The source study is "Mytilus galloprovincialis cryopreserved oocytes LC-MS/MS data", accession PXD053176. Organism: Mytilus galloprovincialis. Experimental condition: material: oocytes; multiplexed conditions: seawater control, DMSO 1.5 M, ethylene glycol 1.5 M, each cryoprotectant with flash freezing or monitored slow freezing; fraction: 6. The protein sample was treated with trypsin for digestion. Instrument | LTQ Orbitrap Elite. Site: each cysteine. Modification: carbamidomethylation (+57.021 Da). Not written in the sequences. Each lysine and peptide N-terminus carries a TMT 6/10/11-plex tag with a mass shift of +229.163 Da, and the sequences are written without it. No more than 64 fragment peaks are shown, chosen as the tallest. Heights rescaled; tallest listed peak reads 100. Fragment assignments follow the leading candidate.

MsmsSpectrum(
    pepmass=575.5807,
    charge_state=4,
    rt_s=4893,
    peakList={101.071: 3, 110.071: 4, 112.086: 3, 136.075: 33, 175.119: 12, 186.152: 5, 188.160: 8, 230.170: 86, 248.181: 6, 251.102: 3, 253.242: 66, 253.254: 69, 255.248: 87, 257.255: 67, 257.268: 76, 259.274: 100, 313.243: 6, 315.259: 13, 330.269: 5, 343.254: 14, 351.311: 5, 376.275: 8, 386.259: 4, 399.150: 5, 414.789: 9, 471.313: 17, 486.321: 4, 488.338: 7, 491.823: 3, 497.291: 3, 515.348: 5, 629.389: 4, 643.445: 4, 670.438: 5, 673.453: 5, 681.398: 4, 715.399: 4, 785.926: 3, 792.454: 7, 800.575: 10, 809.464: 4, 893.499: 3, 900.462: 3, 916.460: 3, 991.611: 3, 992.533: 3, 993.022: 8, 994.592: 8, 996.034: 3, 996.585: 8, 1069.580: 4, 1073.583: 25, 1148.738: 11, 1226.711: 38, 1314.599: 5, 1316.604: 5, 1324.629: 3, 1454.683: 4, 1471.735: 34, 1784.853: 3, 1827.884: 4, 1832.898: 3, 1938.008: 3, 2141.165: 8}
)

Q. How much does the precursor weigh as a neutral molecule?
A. That works out to 2298.294 Da: (m/z − 1.00728) × 4.

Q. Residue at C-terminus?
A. R = arginine.

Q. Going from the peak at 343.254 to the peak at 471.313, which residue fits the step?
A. Gap 128.059: glutamine (Q), residue mass 128.059.

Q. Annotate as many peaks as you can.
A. 101.07 imm. Q; 112.09 imm. R-17; 136.08 imm. Y; 175.12 y1; 230.17 tag ion; 315.26 a1; 343.25 b1; 399.15 internal-PGED; 414.79 b3^2; 471.31 b2; 491.82 b5^2; 515.35 y2-17; 629.39 y3-17; 792.45 y4-17; 800.58 a3; 893.50 y5-17; 1073.58 y6; 1226.71 b7; 1471.74 y10

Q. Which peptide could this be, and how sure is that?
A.
  LQKPGEDYTYNKR (near certain, 99%)

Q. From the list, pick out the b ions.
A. b1, b2, b3, b5 and b7.

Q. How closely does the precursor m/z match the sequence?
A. Against the calculated m/z of 575.5808, the error is -0.2 ppm.

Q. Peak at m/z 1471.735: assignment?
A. The peak at m/z 1471.735 is the ion y10, which here means the last 10 residues (PGEDYTYNKR), charge 1+.

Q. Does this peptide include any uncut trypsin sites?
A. No cut occurred after K12, so the count is 1.